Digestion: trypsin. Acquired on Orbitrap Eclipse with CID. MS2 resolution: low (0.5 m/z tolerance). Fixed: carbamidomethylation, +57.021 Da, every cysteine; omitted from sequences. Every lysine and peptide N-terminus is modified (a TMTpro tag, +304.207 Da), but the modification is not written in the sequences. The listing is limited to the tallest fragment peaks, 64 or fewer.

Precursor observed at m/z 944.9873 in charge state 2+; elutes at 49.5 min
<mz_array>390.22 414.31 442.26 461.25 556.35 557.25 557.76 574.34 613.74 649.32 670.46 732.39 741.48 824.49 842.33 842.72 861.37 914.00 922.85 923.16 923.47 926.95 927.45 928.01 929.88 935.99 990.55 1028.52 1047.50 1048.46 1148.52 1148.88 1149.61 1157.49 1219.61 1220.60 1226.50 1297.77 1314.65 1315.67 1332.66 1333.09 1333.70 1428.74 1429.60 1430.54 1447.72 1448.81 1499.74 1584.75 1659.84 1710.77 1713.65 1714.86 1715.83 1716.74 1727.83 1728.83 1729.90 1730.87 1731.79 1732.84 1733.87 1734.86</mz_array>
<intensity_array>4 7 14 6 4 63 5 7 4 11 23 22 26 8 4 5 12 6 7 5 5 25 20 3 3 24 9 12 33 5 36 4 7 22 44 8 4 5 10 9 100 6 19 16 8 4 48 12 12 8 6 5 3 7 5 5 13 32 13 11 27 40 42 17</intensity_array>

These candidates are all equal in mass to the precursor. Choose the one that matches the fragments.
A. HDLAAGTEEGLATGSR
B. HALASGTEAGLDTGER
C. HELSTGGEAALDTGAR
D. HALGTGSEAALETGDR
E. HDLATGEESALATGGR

Choice E, HDLATGEESALATGGR. Matched b and y ions by option: 10 for A, 4 for B, 4 for C, 4 for D and 22 for E.

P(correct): 0.99
Peak annotations: y4 at 390.22 | a1 at 414.31 | b1 at 442.26 | y5 at 461.25 | y6-H2O at 556.35 | b2 at 557.25 | y6 at 574.34 | b10-H2O++ at 649.32 | b3 at 670.46 | y8 at 732.39 | b4 at 741.48 | b5-H2O at 824.49 | b5 at 842.33 | y9 at 861.37 | precursor-H2O++ at 935.99 | y10 at 990.55 | b7 at 1028.52 | y11 at 1047.50 | y11 isotope at 1048.46 | y12 at 1148.52 | b8 at 1157.49 | y13 at 1219.61 | y13 isotope at 1220.60 | b9-H2O at 1226.50 | b10-H2O at 1297.77 | y14-H2O at 1314.65 | y14 at 1332.66 | b11 at 1428.74 | y15 at 1447.72 | y15 isotope at 1448.81 | b12 at 1499.74 | b15 at 1714.86 | b15 isotope at 1715.83